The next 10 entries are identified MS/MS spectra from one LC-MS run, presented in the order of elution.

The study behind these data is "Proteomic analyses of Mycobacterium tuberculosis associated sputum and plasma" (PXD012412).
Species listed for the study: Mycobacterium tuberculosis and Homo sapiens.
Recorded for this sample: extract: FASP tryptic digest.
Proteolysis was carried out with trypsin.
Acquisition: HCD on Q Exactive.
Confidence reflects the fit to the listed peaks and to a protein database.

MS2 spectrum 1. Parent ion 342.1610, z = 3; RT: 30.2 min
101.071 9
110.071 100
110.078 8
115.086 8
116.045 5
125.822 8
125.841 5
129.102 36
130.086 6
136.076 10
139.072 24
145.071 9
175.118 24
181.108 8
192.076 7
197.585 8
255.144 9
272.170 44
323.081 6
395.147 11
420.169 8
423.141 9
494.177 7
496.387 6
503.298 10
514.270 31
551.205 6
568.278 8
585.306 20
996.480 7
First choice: QCAHAGGQPR
Probability correct: 90%
Formula: C40H65N17O13S | Theoretical neutral mass: 1023.4668 Da | Error: -5.5 ppm | Cleavages seen: 4 of 9 | From protein: Mucin-5B (MUC5B, Q9HC84) | Taxon: Homo sapiens
Interpreted peaks: {"y1": 175.118, "y2": 272.170, "y5": 514.270, "y6": 585.306, "y2-NH3": 255.144, "y6-NH3": 568.278, "b4-NH3": 423.141, "b5-NH3": 494.177, "b6-NH3": 551.205, "a1": 101.071, "immonium H": 110.071}

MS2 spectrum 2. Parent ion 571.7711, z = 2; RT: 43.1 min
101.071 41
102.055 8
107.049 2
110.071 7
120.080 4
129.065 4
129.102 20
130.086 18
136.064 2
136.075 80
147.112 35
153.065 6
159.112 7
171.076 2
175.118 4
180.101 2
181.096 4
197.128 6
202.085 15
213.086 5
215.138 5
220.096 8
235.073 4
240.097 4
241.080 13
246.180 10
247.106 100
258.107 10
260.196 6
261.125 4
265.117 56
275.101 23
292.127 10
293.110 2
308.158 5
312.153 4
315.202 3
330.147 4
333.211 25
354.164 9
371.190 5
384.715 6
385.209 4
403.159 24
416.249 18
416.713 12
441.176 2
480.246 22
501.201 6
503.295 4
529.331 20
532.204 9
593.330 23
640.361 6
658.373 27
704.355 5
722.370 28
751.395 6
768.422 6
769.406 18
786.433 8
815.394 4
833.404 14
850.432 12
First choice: EYQELM(+15.99)SVK
Probability correct: 99%
Formula: C49H79N11O18S | Theoretical neutral mass: 1141.5325 Da | Error: -4.3 ppm | Cleavages seen: 7 of 8
Interpreted peaks: {"y1": 147.112, "y2": 246.180, "y3": 333.211, "y4": 480.246, "y5": 593.330, "y6": 722.370, "y7": 850.432, "b2": 293.110, "y1-H2O": 129.102, "y1-NH3": 130.086, "y3-H2O": 315.202, "y4-CH4SO": 416.249, "y5-CH4SO": 529.331, "y6-CH4SO": 658.373, "y6-H2O": 704.355, "y7-CH4SO": 786.433, "y7-NH3": 833.404, "y7-H2O^2": 416.713, "b2-H2O": 275.101, "b3-H2O": 403.159, "b4-H2O": 532.204, "a1": 102.055, "a2": 265.117, "int M(+15.99)S": 235.073, "int QE-H2O": 240.097, "int QE": 258.107, "int LM(+15.99)": 261.125, "int YQ": 292.127, "int QEL": 371.190, "immonium Q": 101.071, "immonium Y": 136.075}

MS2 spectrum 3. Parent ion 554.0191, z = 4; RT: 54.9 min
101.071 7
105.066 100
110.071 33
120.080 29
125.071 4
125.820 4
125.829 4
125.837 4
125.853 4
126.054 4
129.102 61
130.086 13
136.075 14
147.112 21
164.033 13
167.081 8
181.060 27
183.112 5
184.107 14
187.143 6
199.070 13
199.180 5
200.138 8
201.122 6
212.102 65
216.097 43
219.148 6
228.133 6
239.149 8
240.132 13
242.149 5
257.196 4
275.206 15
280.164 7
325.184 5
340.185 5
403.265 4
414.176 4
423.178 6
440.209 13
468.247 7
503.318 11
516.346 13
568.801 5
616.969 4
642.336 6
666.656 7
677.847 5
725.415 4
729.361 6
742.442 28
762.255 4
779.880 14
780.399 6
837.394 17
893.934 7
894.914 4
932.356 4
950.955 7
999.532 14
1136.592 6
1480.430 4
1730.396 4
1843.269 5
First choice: SQPNLDTCAFHEQPELQKK
Probability correct: 99%
Formula: C95H149N27O32S | Theoretical neutral mass: 2212.0583 Da | Error: -5.0 ppm | Cleavages seen: 15 of 18
Interpreted peaks: {"y1": 147.112, "y2": 275.206, "y3": 403.265, "y4": 516.346, "y6": 742.442, "y8": 999.532, "y9": 1136.592, "y9^2": 568.801, "y10^2": 642.336, "y11^2": 677.847, "y12^2": 729.361, "y13^2": 779.880, "y14^2": 837.394, "y15^2": 893.934, "y16^2": 950.955, "y17^3": 666.656, "b2": 216.097, "y1-H2O": 129.102, "y1-NH3": 130.086, "y2-H2O": 257.196, "y6-NH3": 725.415, "b2-NH3": 199.070, "int PNL": 325.184, "int PEL": 340.185, "int FHE": 414.176, "int PNLD": 440.209, "immonium Q": 101.071, "immonium H": 110.071, "immonium F": 120.080}

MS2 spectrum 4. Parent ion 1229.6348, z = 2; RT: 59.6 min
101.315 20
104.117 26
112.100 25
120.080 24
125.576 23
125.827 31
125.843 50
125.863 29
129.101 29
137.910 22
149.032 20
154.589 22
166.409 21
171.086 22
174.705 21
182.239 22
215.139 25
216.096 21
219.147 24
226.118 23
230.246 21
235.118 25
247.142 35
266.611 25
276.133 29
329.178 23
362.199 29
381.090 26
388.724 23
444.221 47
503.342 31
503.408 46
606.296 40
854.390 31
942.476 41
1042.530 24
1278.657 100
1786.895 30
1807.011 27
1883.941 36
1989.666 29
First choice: VFQSLPHENKPLTLSNYQTNK
Probability correct: 90%
Formula: C110H172N30O34 | Theoretical neutral mass: 2457.2652 Da | Error: -4.1 ppm | Cleavages seen: 7 of 20 | From protein: Cystatin-B (CSTB, P04080) | Taxon: Homo sapiens
Interpreted peaks: {"y3": 362.199, "y7": 854.390, "y11": 1278.657, "y15": 1786.895, "y16": 1883.941, "y16^2": 942.476, "y18^2": 1042.530, "b2": 247.142, "y1-H2O": 129.101, "b4-H2O": 444.221, "a2": 219.147, "int QSL": 329.178, "int PHENK": 606.296, "immonium F": 120.080}

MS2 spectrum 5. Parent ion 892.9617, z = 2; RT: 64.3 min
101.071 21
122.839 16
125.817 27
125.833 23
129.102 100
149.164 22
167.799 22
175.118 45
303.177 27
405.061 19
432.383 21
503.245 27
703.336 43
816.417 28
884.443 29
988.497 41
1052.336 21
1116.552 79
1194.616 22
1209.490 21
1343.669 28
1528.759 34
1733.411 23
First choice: KQNANLQTAIAEAEQR
Probability correct: 99%
Formula: C73H125N25O27 | Theoretical neutral mass: 1783.9177 Da | Error: -4.9 ppm | Cleavages seen: 9 of 15 | From protein: Keratin, type II cytoskeletal 2 oral (KRT76, Q01546) | Taxon: Homo sapiens
Interpreted peaks: {"y1": 175.118, "y2": 303.177, "y4": 503.245, "y6": 703.336, "y7": 816.417, "y9": 988.497, "y10": 1116.552, "y12": 1343.669, "y14": 1528.759, "parent-NH3^2": 884.443, "immonium Q": 101.071}

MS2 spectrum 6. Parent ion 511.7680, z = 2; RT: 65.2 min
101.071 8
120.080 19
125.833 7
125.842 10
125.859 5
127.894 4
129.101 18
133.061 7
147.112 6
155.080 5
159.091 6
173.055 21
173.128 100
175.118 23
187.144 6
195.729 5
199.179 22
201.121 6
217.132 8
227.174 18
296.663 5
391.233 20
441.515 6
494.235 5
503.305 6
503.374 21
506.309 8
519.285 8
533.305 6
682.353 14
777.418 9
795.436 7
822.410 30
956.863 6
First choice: TVTINCPFK
Probability correct: 95%
Formula: C46H75N11O13S | Theoretical neutral mass: 1021.5267 Da | Error: -5.1 ppm | Cleavages seen: 4 of 8 | From protein: Polymeric immunoglobulin receptor (PIGR, P01833) | Taxon: Homo sapiens
Interpreted peaks: {"y1": 147.112, "y3": 391.233, "y4": 494.235, "y7": 822.410, "b2": 201.121, "y1-H2O": 129.101, "a2": 173.128, "immonium F": 120.080}

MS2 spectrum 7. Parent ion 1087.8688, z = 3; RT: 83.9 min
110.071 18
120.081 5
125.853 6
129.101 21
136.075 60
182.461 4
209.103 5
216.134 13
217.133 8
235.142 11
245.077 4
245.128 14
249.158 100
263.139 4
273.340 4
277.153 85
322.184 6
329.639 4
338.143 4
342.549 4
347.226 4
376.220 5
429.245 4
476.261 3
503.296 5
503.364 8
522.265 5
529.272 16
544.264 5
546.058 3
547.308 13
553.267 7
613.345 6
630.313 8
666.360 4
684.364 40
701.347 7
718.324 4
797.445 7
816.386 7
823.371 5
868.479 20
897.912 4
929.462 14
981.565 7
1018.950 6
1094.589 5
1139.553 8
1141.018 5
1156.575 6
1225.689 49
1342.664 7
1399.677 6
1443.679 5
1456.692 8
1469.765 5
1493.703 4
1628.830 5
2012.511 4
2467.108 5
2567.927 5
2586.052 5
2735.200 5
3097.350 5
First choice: IYVSDDGKAHFSISNSAEDPFIAIHAESKL
Probability correct: 90%
Formula: C146H221N37O48 | Theoretical neutral mass: 3260.5990 Da | Error: -4.4 ppm | Cleavages seen: 12 of 29
Interpreted peaks: {"y3": 347.226, "y4": 476.261, "y5": 547.308, "y6": 684.364, "y7": 797.445, "y8": 868.479, "y9": 981.565, "y11": 1225.689, "y11^2": 613.345, "y13": 1469.765, "y25^2": 1342.664, "y27^2": 1443.679, "b2": 277.153, "b3": 376.220, "b19^2": 1018.950, "b21^2": 1141.018, "y6-H2O": 666.360, "a2": 249.158, "int AH": 209.103, "int SK": 216.134, "int PF-CO": 217.133, "int YV-CO": 235.142, "int ED": 245.077, "int PF": 245.128, "int YV": 263.139, "int AIH": 322.184, "int HAE": 338.143, "int PFIA": 429.245, "immonium H": 110.071, "immonium F": 120.081, "immonium Y": 136.075}

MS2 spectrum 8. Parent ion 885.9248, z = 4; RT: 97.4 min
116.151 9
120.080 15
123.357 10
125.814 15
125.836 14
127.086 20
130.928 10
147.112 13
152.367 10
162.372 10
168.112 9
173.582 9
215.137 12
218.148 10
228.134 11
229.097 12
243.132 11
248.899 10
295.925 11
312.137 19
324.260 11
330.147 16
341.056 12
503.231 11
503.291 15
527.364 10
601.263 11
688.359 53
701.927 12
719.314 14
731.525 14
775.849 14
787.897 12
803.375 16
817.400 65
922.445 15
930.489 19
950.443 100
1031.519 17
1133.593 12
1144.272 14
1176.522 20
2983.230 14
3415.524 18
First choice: AMTVDREFPEM(+15.99)NLESVTPMTLTTLEGGNLEAK
Probability correct: 90%
Formula: C150H246N38O54S3 | Theoretical neutral mass: 3539.6834 Da | Error: -3.7 ppm | Cleavages seen: 12 of 31 | From protein: Lipocalin-1 (LCN1, P31025) | Taxon: Homo sapiens
Interpreted peaks: {"y1": 147.112, "y2": 218.148, "y7": 688.359, "y8": 817.400, "y9": 930.489, "y10": 1031.519, "y15^2": 787.897, "b7": 803.375, "b8": 950.443, "b10": 1176.522, "b12^2": 719.314, "b13^2": 775.849, "a8": 922.445, "int TL": 215.137, "int NL": 228.134, "int PM": 229.097, "int LE": 243.132, "int TPM-H2O": 312.137, "int TPM": 330.147, "int PEM(+15.99)NL": 601.263, "immonium F": 120.080}

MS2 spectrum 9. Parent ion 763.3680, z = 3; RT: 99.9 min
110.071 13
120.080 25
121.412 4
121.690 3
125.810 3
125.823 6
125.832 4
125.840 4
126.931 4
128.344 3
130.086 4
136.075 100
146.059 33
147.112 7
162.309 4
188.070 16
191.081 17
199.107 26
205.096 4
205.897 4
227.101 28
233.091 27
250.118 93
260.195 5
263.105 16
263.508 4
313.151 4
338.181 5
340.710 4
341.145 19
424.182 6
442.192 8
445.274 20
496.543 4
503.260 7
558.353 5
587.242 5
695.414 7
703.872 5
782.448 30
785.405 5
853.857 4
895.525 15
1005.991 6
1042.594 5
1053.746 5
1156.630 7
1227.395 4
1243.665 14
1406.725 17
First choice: NYPENTYYSNFISHLANIK
Probability correct: 99%
Formula: C105H150N26O32 | Theoretical neutral mass: 2287.0909 Da | Error: -3.8 ppm | Cleavages seen: 13 of 18 | From protein: Carbonic anhydrase 6 (CA6, P23280) | Taxon: Homo sapiens
Interpreted peaks: {"y1": 147.112, "y2": 260.195, "y4": 445.274, "y5": 558.353, "y6": 695.414, "y7": 782.448, "y8": 895.525, "y9": 1042.594, "y10": 1156.630, "y11": 1243.665, "y12": 1406.725, "y12^2": 703.872, "y13^2": 785.405, "y17^2": 1005.991, "y1-NH3": 130.086, "a2": 250.118, "int PE-CO": 199.107, "int PE": 227.101, "int ISH": 338.181, "int PEN": 341.145, "int PENT": 442.192, "immonium H": 110.071, "immonium F": 120.080, "immonium Y": 136.075}

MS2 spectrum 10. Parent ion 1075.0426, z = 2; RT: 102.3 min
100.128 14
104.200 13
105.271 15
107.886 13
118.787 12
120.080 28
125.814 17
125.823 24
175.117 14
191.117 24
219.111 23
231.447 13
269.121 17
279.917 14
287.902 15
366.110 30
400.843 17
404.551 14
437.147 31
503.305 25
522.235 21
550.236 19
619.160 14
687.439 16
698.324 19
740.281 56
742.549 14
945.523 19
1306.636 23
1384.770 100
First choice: AFCDLSQPQTLEELNTVLK
Probability correct: 90%
Formula: C94H153N23O32S | Theoretical neutral mass: 2148.0773 Da | Error: -3.1 ppm | Cleavages seen: 6 of 18 | From protein: Lactoperoxidase (LPO, P22079) | Taxon: Homo sapiens
Interpreted peaks: {"y6": 687.439, "y8": 945.523, "y12": 1384.770, "b2": 219.111, "b4": 437.147, "b5": 550.236, "a2": 191.117, "a5": 522.235, "int FCD": 366.110, "immonium F": 120.080}